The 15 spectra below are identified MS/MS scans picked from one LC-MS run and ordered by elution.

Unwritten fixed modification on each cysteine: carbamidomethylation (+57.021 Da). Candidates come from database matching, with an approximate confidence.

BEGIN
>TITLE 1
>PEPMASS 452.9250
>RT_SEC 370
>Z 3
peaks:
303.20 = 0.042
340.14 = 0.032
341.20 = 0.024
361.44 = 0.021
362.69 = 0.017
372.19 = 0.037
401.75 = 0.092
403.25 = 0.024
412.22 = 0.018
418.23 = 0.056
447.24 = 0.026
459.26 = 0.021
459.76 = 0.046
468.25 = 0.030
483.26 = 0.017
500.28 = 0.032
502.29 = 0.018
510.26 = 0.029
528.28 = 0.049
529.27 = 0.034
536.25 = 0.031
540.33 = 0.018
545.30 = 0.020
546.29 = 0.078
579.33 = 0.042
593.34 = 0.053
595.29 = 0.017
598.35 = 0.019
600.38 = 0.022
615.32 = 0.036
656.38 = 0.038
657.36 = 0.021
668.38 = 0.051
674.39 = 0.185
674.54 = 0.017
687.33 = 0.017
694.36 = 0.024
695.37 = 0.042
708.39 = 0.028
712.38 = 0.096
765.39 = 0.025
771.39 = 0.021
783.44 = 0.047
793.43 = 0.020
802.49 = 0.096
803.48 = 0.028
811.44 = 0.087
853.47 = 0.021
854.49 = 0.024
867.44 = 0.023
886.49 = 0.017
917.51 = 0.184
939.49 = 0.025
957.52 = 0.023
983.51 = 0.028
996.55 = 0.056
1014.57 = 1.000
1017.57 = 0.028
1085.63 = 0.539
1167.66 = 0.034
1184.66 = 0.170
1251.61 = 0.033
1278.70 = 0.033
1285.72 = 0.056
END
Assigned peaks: y3 +VGK (303.20), y4 +D (418.23), y5 +Q (546.29), y6 +K (674.39), y7 +K (802.49), y7 2+ (401.75), y8 +D (917.51), y8 2+ (459.26), y9 +P (1014.57), y11 +VA (1184.66), y12 +T (1285.72), y5-H2O (528.28), y5-NH3 (529.27), y6-H2O (656.38), y6-NH3 (657.36), y9-H2O (996.55), y11-NH3 (1167.66), precursor-NH3 3+ (447.24), internal-KQD (372.19), internal-APDK (412.22), internal-DKKQ (500.28)
Sequence: ATVAPDKKQDVGK (0.99)

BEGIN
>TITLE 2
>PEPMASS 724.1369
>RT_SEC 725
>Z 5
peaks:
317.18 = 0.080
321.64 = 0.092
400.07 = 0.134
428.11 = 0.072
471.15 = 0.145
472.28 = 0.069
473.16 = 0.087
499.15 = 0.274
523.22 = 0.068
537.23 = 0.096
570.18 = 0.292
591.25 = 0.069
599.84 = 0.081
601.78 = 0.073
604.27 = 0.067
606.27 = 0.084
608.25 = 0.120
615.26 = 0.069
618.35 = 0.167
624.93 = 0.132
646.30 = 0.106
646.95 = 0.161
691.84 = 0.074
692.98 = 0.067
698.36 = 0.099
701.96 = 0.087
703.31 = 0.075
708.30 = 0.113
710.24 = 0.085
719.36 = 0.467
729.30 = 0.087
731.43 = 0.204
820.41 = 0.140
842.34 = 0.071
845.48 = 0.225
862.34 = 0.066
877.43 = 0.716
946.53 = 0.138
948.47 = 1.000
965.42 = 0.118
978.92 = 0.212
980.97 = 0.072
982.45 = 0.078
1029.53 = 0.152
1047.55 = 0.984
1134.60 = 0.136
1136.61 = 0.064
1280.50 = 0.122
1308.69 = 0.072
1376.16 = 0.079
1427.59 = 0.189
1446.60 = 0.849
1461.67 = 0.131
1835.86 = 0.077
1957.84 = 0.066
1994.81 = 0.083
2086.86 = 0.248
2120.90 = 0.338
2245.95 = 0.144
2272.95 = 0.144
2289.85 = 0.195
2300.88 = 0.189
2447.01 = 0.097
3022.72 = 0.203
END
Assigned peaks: y5 (618.35), y6 +I (731.43), y7 +N (845.48), y8 +T (946.53), y9 +T (1047.55), y10 +S (1134.60), y12 +SS (1308.69), y13 2+ +S (698.36), b4 (523.22), b7 +HSD (862.34), b17 3+ (624.93), b19 +TM(ox) (2120.90), b5-H2O 2+ (321.64), b6-H2O (729.30), b9-NH3 2+ (537.23), b18-NH3 2+ (978.92)
Sequence: EQHQHSDLDSNQTHSAGTM(ox)TSSSSTTNIDDLKK (0.90)

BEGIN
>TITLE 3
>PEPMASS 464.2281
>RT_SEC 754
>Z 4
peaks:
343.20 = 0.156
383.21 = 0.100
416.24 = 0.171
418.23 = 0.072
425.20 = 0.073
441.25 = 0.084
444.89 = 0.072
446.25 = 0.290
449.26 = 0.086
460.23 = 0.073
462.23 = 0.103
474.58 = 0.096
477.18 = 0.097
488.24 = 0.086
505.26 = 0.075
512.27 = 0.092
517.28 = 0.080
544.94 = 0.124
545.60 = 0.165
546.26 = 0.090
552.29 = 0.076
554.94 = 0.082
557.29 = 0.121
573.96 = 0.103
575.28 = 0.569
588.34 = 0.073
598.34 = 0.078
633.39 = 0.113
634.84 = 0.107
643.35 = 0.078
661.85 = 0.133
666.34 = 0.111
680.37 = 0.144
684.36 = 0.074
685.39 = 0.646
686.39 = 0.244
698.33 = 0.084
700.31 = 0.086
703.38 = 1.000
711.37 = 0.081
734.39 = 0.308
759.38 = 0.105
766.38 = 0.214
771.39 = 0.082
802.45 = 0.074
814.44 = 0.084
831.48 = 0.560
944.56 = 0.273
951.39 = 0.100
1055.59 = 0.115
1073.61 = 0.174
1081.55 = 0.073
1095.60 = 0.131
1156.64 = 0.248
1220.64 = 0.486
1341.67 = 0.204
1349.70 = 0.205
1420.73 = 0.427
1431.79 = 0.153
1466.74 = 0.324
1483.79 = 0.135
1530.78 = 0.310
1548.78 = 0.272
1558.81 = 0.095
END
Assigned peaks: y5 (575.28), y6 +K (703.38), y7 +K (831.48), y7 2+ (416.24), y8 +L (944.56), y9 +E (1073.61), y10 +M(ox) (1220.64), y12 +AE (1420.73), y13 +Q (1548.78), y9-H2O (1055.59), y10-CH4SO (1156.64), y11-H2O 2+ (666.34), y13-H2O (1530.78), y13-NH3 2+ (766.38)
Sequence: ASM(ox)QAEM(ox)ELKKEEAAR (0.99)

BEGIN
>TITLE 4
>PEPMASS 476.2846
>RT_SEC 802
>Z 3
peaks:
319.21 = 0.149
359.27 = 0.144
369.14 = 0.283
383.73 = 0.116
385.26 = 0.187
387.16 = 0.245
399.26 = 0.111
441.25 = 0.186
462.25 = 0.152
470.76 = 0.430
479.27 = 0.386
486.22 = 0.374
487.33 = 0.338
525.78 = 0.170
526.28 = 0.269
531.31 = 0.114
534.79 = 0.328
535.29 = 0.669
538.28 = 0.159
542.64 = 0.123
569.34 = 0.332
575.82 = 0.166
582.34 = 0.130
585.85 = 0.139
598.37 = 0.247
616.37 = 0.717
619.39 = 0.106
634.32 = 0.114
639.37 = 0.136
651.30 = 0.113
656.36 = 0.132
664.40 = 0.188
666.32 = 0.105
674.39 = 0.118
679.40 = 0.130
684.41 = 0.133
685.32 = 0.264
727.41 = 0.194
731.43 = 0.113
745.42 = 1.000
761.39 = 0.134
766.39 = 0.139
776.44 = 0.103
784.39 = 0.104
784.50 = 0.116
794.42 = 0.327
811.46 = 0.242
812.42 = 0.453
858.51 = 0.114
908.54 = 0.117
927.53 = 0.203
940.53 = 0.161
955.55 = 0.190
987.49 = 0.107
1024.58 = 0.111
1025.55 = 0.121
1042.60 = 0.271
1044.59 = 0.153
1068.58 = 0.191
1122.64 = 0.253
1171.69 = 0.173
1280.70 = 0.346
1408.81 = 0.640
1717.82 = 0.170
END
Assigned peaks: y3 +VIK (359.27), y4 +Q (487.33), y5 +E (616.37), y6 +E (745.42), y7 +L (858.51), y9 +PS (1042.60), y10 2+ +K (585.85), b3 +KQK (385.26), b5 +PS (569.34), b7 +LE (811.46), b8 +E (940.53), b8 2+ (470.76), b9 +Q (1068.58), b9 2+ (534.79), b11 +VI (1280.70), y6-H2O (727.41), y8-H2O (927.53), y9-H2O (1024.58), y9-NH3 (1025.55), b6-H2O (664.40), b8-NH3 2+ (462.25), b9-H2O 2+ (525.78), b9-NH3 2+ (526.28), b10-NH3 2+ (575.82), internal-QKPS (441.25), internal-EEQV (486.22)
Sequence: KQKPSLEEQVIK (0.99)

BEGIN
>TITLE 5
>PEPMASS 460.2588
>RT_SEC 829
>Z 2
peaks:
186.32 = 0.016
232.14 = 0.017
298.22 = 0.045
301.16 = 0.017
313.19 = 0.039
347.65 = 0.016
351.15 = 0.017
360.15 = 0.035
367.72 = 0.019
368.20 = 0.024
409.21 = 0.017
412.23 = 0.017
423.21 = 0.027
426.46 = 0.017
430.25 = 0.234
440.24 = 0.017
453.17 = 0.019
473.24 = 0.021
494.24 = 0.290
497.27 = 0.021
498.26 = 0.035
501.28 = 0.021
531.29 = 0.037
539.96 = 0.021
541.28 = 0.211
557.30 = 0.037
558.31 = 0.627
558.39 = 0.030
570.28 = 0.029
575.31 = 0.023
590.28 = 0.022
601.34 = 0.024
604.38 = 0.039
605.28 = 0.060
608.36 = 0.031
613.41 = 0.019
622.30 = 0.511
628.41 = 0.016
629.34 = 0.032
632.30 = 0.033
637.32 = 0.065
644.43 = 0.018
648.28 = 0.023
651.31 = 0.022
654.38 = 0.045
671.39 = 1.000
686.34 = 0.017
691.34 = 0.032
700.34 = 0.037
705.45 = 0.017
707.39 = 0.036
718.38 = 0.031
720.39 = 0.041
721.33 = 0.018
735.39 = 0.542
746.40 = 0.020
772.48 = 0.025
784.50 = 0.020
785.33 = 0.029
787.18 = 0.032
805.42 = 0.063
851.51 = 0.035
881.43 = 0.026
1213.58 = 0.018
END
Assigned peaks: y4 (494.24), y5 +Q (622.30), y6 +L (735.39), y6 2+ (368.20), b3 +AIL (298.22), y4-CH4SO (430.25), y5-CH4SO (558.31), y5-NH3 (605.28), y6-CH4SO (671.39), internal-QAT (301.16)
Sequence: AILQATM(ox)R (0.85)

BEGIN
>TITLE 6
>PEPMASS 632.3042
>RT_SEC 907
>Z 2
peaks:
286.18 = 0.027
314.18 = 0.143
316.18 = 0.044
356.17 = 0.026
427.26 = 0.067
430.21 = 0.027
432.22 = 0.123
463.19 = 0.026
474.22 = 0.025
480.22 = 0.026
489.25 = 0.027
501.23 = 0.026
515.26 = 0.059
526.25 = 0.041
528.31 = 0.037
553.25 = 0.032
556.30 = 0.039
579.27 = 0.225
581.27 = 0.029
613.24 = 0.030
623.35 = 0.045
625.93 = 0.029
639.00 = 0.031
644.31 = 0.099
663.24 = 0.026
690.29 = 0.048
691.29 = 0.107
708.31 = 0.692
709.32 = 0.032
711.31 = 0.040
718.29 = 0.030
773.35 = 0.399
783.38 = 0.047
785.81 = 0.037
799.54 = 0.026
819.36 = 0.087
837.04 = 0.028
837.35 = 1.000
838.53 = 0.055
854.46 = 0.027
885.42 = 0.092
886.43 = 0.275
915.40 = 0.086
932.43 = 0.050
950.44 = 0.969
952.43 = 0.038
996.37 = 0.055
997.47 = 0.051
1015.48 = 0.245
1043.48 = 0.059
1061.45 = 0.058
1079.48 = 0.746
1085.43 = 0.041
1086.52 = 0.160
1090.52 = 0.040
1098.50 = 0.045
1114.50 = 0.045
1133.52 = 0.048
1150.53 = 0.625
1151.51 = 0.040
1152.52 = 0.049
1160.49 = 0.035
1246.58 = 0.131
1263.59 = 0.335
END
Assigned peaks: y3 +QER (432.22), y4 +M(ox) (579.27), y5 +E (708.31), y6 +E (837.35), y7 +L (950.44), y8 +E (1079.48), y9 +A (1150.53), b3 +IAE (314.18), b4 +L (427.26), b5 +E (556.30), y4-CH4SO (515.26), y5-H2O (690.29), y6-CH4SO (773.35), y7-CH4SO (886.43), y7-H2O (932.43), y8-CH4SO (1015.48), y8-H2O (1061.45), y9-CH4SO (1086.52), a3 (286.18)
Sequence: IAELEEM(ox)QER (0.99)

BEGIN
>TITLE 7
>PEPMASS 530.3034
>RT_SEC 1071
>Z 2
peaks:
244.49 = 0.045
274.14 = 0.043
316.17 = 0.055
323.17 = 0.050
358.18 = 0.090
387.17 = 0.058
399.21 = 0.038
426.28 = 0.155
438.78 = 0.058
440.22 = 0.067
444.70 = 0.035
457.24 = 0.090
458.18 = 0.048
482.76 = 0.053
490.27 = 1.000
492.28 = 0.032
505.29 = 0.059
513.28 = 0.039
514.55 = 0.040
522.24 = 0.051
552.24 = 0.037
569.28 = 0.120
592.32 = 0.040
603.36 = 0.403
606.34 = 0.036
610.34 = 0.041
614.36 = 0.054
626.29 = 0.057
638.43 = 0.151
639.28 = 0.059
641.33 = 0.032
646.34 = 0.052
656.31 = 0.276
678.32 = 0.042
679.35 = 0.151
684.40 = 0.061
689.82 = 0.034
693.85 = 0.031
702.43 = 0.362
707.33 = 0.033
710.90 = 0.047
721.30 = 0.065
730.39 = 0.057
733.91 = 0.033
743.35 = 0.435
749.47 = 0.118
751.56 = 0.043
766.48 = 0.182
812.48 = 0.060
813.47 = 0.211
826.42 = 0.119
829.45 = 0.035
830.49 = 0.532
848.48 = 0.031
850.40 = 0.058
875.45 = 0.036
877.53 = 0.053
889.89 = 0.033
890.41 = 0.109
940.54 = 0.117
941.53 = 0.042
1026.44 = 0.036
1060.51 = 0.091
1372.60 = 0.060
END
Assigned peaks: y4 (490.27), y5 +I (603.36), y6 +V (702.43), y7 +Q (830.49), b3 +TQQ (358.18), b4 +V (457.24), y4-CH4SO (426.28), y6-CH4SO (638.43), y7-NH3 (813.47), y8-NH3 (941.53), b4-NH3 (440.22)
Sequence: TQQVIPM(ox)VK (0.99)
Another precursor seems to contribute: GNFSSFM(ox)QK (2+, m/z 531.24): y4 (569.28), y5 (656.31), y6 (743.35), y7 (890.41)

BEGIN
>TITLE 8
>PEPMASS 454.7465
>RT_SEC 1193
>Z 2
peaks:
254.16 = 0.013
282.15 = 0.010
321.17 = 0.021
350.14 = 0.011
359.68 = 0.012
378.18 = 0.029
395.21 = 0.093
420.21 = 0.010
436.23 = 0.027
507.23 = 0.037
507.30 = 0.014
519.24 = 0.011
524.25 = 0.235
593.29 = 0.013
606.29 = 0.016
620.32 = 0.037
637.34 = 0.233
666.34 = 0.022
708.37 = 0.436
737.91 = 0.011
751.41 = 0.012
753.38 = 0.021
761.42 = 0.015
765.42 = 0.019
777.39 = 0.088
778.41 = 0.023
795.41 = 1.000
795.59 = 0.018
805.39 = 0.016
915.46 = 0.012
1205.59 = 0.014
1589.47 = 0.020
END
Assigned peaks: y3 +GYR (395.21), y4 +E (524.25), y5 +L (637.34), y6 +A (708.37), y7 +S (795.41), y2-NH3 (321.17), y3-NH3 (378.18), y4-NH3 (507.23), y5-NH3 (620.32), y7-H2O (777.39), internal-EGY (350.14)
Sequence: ISALEGYR (0.99)

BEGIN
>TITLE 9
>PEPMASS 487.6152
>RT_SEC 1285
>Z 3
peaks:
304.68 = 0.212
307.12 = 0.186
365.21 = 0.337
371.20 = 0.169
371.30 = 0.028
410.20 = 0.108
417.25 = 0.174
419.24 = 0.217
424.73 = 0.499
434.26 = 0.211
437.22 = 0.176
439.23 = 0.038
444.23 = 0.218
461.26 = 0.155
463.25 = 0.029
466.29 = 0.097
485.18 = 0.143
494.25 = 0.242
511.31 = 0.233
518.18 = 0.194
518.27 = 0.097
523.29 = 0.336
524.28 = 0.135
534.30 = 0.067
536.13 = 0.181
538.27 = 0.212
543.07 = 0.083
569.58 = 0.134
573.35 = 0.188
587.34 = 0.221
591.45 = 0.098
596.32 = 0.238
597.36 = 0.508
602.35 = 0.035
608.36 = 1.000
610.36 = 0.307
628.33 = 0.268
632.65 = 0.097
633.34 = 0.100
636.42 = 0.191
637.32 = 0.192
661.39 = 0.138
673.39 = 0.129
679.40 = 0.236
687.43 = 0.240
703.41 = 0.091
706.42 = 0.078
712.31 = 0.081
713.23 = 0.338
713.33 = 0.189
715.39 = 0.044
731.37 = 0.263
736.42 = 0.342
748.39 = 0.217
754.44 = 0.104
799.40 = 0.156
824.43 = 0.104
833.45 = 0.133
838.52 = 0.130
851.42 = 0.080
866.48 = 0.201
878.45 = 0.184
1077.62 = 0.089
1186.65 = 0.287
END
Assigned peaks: y5 (511.31), y6 +P (608.36), y6 2+ (304.68), y7 +A (679.40), y8 +G (736.42), b5 (597.36)
Sequence: LLEQLQGAPGAVHK (0.90)

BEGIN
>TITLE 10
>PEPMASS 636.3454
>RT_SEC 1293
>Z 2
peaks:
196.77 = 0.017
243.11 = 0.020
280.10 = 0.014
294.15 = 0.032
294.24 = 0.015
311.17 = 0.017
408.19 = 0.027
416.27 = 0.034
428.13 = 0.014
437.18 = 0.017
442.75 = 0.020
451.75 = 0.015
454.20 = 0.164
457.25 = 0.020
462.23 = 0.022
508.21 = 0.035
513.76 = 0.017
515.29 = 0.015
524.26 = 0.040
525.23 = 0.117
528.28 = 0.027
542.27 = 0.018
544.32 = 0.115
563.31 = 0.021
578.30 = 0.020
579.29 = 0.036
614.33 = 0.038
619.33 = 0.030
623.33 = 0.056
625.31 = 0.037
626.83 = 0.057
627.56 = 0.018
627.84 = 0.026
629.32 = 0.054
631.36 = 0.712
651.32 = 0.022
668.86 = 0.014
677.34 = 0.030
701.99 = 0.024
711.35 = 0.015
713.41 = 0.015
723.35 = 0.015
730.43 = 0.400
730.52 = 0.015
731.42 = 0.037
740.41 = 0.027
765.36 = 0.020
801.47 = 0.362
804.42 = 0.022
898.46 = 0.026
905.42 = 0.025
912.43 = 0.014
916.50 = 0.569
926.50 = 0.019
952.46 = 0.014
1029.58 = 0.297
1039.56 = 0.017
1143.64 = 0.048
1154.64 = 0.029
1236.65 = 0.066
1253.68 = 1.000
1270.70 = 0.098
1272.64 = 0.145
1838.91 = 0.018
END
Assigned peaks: y3 +QLR (416.27), y4 +Q (544.32), y5 +S (631.36), y6 +V (730.43), y7 +A (801.47), y8 +D (916.50), y9 +L (1029.58), y9 2+ (515.29), y10 +N (1143.64), b2 +QN (243.11), b5 +LDA (542.27), y5-NH3 (614.33), y6-NH3 (713.41), y10-H2O 2+ (563.31), b4-NH3 (454.20), b5-H2O (524.26), b5-NH3 (525.23), b6-H2O (623.33), b7-NH3 (711.35), precursor-NH3 2+ (627.84)
Sequence: QNLDAVSQQLR (0.99)

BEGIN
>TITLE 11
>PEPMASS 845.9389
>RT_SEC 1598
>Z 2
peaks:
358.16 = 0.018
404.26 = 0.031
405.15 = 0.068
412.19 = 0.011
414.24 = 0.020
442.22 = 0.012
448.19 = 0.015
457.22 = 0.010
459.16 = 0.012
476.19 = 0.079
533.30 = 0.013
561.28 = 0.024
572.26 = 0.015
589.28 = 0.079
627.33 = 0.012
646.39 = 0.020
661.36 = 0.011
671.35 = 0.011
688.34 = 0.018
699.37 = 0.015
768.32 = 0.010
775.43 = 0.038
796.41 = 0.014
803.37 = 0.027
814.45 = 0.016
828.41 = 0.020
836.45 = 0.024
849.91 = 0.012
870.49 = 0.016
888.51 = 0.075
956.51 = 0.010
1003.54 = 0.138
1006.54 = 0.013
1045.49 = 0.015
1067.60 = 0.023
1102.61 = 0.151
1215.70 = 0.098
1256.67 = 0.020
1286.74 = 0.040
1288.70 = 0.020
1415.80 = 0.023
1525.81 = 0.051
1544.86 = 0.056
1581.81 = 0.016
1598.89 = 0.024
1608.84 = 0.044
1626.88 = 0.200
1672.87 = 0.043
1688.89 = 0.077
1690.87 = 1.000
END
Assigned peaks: y3 +KEK (404.26), y4 +E (533.30), y5 +L (646.39), y6 +E (775.43), y7 +L (888.51), y8 +D (1003.54), y9 +V (1102.61), y10 +L (1215.70), y11 +A (1286.74), y12 +E (1415.80), b3 +M(ox)QE (405.15), b4 +A (476.19), b5 +L (589.28), b6 +V (688.34), b7 +D (803.37), b9 +LE (1045.49), y7-H2O (870.49), y13-H2O (1525.81), b4-CH4SO (412.19), b4-NH3 (459.16), b5-NH3 (572.26), b12-H2O 2+ (699.37), a5 (561.28), precursor (1690.87)
Sequence: M(ox)QEALVDLELEKEK (0.99)

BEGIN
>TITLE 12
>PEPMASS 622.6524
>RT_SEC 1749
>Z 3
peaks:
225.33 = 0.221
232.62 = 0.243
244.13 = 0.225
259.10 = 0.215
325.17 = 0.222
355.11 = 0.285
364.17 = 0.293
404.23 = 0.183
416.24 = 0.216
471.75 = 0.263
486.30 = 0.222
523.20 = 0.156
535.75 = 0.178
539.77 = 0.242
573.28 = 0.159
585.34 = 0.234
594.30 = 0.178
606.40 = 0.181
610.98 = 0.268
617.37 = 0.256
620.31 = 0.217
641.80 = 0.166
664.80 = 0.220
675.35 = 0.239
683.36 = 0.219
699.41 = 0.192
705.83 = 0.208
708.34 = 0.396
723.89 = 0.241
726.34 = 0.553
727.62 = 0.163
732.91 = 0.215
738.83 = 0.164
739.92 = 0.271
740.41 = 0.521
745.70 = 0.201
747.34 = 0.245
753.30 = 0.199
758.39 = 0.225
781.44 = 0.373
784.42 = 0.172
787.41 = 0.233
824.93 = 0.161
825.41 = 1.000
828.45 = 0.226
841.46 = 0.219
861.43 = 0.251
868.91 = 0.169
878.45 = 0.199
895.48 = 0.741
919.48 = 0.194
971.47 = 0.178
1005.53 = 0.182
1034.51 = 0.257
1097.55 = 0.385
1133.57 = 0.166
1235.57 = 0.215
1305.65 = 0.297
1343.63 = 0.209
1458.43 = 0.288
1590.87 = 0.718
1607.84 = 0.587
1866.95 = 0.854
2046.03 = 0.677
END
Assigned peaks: y6 (781.44), y7 +N (895.48), y11 2+ (683.36), y12 2+ +L (739.92), y13 +E (1607.84), b2 +EE (259.10), b8 (971.47), b12 2+ (747.34), y5-NH3 (617.37), y7-NH3 (878.45), b6-H2O (726.34), b7-H2O (825.41), b11-H2O 2+ (664.80), b12-NH3 2+ (738.83), internal-NM(ox)NF (523.20)
Sequence: EEELKDVQNM(ox)NFLLK (0.90)

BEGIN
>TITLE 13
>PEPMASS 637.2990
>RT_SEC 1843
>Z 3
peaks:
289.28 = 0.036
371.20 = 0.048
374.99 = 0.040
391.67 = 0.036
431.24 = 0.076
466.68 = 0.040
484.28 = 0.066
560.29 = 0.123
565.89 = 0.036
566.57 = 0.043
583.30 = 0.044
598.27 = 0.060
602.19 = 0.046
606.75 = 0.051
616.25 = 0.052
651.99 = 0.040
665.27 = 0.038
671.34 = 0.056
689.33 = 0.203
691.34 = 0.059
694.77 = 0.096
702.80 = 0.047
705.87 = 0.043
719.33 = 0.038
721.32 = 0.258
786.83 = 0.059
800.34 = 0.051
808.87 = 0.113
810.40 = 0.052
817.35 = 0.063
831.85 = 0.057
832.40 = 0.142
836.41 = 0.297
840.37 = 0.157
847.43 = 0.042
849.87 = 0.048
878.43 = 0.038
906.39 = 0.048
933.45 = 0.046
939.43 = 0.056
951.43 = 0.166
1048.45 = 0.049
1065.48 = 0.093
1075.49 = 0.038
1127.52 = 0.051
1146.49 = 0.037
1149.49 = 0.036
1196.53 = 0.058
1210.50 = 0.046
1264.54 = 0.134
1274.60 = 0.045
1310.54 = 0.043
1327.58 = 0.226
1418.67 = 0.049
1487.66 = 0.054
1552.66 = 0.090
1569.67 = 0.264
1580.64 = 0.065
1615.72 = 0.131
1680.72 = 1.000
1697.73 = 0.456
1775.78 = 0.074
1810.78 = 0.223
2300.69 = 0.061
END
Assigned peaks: y3 +HFK (431.24), y4 +E (560.29), y5 +E (689.33), y6 +F (836.41), y7 +D (951.43), y8 +N (1065.48), y12 (1569.67), y13 +Q (1697.73), b13 2+ (808.87), y8-NH3 (1048.45), y12-NH3 (1552.66), y13-NH3 (1680.72), y13-H2O 2+ (840.37), b13-NH3 2+ (800.34), internal-LQE (371.20), internal-LQEL (484.28)
Sequence: VLQELDM(ox)NDFEEHFK (0.99)

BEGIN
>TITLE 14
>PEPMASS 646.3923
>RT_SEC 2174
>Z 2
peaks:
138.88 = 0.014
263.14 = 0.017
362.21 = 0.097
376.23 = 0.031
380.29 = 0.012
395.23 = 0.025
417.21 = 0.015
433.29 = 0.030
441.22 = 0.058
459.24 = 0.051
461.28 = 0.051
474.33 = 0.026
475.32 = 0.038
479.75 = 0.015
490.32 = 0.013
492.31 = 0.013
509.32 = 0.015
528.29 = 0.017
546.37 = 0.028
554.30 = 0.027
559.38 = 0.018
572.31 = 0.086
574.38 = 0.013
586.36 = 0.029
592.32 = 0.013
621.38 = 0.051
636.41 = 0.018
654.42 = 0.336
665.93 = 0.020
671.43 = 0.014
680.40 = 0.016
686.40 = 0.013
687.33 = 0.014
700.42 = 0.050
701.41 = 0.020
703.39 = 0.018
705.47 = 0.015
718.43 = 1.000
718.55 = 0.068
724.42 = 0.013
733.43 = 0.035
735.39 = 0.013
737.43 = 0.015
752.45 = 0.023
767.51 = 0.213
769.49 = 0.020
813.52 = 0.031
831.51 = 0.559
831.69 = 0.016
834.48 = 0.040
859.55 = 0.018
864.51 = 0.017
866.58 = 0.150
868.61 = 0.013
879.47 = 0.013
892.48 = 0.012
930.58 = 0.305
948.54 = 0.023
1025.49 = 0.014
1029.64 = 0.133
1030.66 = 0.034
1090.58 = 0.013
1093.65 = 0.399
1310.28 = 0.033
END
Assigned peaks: y4 (474.33), y5 +M(ox) (621.38), y6 +P (718.43), y7 +L (831.51), y8 +V (930.58), y9 +Y (1093.65), b3 +VVY (362.21), b4 +V (461.28), b5 +L (574.38), b6 +P (671.43), y6-CH4SO (654.42), y6-H2O (700.42), y7-CH4SO (767.51), y8-CH4SO (866.58), y9-CH4SO (1029.64), a4 (433.29), a5 (546.37), internal-VY (263.14), internal-YVL (376.23)
Sequence: VVYVLPM(ox)LTIK (0.99)

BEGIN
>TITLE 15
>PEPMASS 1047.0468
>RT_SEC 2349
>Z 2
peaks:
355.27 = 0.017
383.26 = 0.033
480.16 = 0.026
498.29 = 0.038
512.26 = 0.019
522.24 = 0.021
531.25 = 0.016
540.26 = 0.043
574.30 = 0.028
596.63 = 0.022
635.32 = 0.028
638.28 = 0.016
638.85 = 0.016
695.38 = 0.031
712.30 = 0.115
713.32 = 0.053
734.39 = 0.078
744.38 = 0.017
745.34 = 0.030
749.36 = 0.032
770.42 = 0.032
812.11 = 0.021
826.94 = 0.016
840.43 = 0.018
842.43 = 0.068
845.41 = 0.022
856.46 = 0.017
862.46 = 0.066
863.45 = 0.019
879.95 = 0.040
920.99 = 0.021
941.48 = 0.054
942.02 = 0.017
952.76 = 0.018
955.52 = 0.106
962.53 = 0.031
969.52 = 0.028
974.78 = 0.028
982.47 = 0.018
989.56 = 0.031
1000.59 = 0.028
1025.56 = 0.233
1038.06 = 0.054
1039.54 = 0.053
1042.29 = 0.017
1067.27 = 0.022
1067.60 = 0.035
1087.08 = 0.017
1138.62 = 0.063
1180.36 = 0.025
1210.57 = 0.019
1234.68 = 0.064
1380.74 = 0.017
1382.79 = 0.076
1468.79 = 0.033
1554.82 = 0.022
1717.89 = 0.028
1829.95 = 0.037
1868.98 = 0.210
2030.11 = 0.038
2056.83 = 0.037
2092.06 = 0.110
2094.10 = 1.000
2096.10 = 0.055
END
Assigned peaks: y6 (734.39), y7 +Q (862.46), y9 +LY (1138.62), y11 +EI (1380.74), b4 (383.26), b5 +D (498.29), b8 +QSE (842.43), b9 +I (955.52), y10-NH3 (1234.68), b7-H2O (695.38), a4 (355.27), precursor-H2O 2+ (1038.06)
Sequence: VIAVDQSEILYQAM(ox)DIIR (0.90)

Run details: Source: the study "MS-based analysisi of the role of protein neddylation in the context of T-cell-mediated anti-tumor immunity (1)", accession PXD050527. The sample originates from Mus musculus. Proteins resolved by SDS-PAGE (4-12% Bis-Tris), SYPRO Ruby stained; each lane reduced, alkylated and in-gel trypsin digested; peptides analysed by LC-MS/MS on a timsTOF Pro. Conditions of this sample: extract: SDS-PAGE lane, in-gel tryptic digest. Proteolysis: trypsin. Data were collected on timsTOF Pro.